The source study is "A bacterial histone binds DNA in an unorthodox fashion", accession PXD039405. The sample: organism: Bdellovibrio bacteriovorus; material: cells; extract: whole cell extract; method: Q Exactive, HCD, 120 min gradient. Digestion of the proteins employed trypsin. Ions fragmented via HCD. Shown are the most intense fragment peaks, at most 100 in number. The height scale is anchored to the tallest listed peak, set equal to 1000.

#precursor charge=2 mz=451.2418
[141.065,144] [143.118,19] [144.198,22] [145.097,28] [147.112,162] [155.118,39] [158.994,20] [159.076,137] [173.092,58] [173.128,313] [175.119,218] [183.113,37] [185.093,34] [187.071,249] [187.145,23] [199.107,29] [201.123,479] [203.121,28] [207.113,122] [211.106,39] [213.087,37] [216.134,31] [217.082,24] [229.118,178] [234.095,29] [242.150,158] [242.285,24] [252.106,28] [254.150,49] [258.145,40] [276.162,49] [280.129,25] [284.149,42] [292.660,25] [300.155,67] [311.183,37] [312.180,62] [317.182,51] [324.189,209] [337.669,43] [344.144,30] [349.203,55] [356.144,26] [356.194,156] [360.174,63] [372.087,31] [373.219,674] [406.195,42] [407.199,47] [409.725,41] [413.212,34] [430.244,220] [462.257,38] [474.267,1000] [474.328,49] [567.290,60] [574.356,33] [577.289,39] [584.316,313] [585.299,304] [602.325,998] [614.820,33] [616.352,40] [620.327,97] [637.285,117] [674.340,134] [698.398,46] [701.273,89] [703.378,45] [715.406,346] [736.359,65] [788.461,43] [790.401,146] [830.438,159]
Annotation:
* 159.076 = a2
* 175.119 = y1
* 187.071 = b2
* 199.107 = int. TP
* 201.123 = int. DL-CO
* 229.118 = int. DL
* 242.150 = int. LQ
* 292.660 = y5-H2O++
* 300.155 = b3
* 349.203 = y6-H2O++
* 356.194 = y3-NH3
* 373.219 = y3
* 474.267 = y4
* 584.316 = y5-H2O
* 585.299 = y5-NH3
* 602.325 = y5
* 715.406 = y6
* 830.438 = y7
Sequence: ADLQTPTR, confident, 99%
Modifications: none
Formula: C37H64N12O14
Cleavages seen: 6 of 7
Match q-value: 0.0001
From protein: Endolytic murein transglycosylase (mltG, Q6MRF5)
Location: 268-275
Observed mass: 900.469 Da
Order not fixed by the main ion series: P6-T7